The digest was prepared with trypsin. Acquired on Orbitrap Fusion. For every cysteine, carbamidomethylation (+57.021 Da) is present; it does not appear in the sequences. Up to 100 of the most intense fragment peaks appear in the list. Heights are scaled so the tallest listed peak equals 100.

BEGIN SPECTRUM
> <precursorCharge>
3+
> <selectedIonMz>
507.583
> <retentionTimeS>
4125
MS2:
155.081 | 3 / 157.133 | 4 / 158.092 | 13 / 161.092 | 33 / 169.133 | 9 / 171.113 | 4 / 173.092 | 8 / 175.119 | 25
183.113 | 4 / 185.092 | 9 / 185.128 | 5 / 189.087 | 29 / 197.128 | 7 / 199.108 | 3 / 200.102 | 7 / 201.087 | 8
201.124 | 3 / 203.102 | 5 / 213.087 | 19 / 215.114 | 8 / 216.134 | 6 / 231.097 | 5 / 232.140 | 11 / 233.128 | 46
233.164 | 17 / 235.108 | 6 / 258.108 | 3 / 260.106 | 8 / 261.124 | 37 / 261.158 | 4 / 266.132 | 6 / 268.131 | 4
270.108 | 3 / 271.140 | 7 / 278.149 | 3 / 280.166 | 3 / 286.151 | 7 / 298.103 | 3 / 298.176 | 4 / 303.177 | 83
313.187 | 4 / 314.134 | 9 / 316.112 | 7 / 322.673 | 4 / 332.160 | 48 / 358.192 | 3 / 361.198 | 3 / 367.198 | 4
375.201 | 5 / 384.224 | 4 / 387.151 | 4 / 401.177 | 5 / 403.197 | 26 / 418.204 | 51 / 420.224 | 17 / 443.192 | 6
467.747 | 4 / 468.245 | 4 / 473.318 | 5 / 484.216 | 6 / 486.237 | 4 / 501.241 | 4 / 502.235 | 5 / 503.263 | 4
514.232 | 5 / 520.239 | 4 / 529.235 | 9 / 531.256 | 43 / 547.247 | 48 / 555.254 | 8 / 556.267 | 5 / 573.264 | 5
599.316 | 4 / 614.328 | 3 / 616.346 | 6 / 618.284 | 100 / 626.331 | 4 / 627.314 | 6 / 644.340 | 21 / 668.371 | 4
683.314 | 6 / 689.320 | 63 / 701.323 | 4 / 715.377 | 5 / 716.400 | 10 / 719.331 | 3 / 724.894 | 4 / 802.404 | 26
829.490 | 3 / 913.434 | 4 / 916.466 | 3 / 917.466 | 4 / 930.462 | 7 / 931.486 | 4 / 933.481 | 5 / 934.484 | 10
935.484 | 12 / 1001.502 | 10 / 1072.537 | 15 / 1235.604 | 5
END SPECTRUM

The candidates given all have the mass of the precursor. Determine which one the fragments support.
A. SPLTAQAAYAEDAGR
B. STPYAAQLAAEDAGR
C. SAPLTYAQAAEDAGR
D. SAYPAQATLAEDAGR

Candidate B, STPYAAQLAAEDAGR. A count of matched b and y ions gives 8 for A, 15 for B, 7 for C and 7 for D.

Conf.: almost certain, 99%
Identified fragments: 157.133 [int LA-CO], 158.092 [y1-NH3], 161.092 [a2], 171.113 [int TP-CO], 173.092 [int AE-CO], 175.119 [y1], 185.128 [int LA], 189.087 [b2], 199.108 [int TP], 200.102 [int AQ], 201.087 [int AE], 215.114 [y2-NH3], 232.140 [y2], 233.128 [int PY-CO], 235.108 [int YA], 261.124 [int PY], 268.131 [b3-H2O], 271.140 [int AAQ], 286.151 [y3-NH3], 298.103 [int AED-H2O], 303.177 [y3], 313.187 [int AQL], 316.112 [int AED], 332.160 [int PYA], 384.224 [int AAQL], 387.151 [int AAED], 401.177 [y4-NH3], 403.197 [int PYAA], 418.204 [y4], 520.239 [b5], 529.235 [y5-H2O], 531.256 [int PYAAQ], 547.247 [y5], 573.264 [b6-H2O], 618.284 [y6], 644.340 [int PYAAQL], 689.320 [y7], 701.323 [b7-H2O], 719.331 [b7], 802.404 [y8], 913.434 [y9-NH3], 930.462 [y9], 1001.502 [y10], 1072.537 [y11], 1235.604 [y12]